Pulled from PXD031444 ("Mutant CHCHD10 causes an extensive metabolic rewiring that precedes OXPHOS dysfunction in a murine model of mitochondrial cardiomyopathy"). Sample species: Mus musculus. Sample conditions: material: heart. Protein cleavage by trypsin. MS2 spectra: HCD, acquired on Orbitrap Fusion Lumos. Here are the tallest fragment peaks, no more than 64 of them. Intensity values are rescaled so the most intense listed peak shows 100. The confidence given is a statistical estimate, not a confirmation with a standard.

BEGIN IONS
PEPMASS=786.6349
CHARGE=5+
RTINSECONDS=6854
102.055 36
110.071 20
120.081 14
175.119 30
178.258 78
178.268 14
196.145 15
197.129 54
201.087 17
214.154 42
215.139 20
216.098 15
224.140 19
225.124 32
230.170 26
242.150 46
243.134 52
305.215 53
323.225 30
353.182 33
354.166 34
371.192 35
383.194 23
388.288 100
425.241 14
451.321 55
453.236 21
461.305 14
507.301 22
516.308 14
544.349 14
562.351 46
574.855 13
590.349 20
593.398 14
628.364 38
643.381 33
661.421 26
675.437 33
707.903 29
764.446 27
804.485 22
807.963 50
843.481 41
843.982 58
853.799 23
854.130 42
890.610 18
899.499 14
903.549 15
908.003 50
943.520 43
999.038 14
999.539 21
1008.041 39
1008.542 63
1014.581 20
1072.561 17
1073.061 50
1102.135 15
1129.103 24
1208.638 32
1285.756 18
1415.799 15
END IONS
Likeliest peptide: QLEVEK(+304.21)LELQSALEEAEASLEHEEGK(+304.21)ILR
Probability correct: 99%
Lower-ranked matches: none
Mods: a TMTpro tag on K6 and a TMTpro tag on K26
Molecular formula: C159[13C]14H288N40[15N]4O58
Monoisotopic mass: 3928.1290 Da
Mass error: +2.3 ppm
Cleavages seen: 16 of 28
Protein's organism: Mus musculus
Order not shown by the fragments: Q1-L2, V4-K6, L7-A12, G25-L28
Assignments:
m/z 102.055: Imm-E
m/z 110.071: Imm-H
m/z 175.119: y1
m/z 201.087: EA internal
m/z 214.154: a2
m/z 215.139: LE-CO internal
m/z 216.098: QS internal
m/z 224.140: b2-H2O
m/z 225.124: b2-NH3
m/z 242.150: b2
m/z 243.134: LE internal
m/z 305.215: intact tag
m/z 353.182: b3-H2O
m/z 354.166: b3-NH3
m/z 371.192: b3
m/z 453.236: b4-NH3
m/z 507.301: b6-H2O++
m/z 516.308: b6++
m/z 562.351: EK(+304.21) internal
m/z 574.855: y7++
m/z 628.364: b8-H2O++
m/z 643.381: y8++
m/z 661.421: VEK(+304.21) internal
m/z 675.437: EK(+304.21)L internal
m/z 707.903: y9++
m/z 764.446: y10++
m/z 804.485: EK(+304.21)LE internal
m/z 807.963: y11++
m/z 843.481: y12++
m/z 843.982: y12++ isotope
m/z 890.610: y5
m/z 908.003: y13++
m/z 943.520: y14++
m/z 999.038: y15-H2O++
m/z 999.539: y15-H2O++ isotope
m/z 1008.041: y15++
m/z 1008.542: y15++ isotope
m/z 1014.581: b6-NH3
m/z 1072.561: y16++
m/z 1129.103: y17++
m/z 1285.756: y8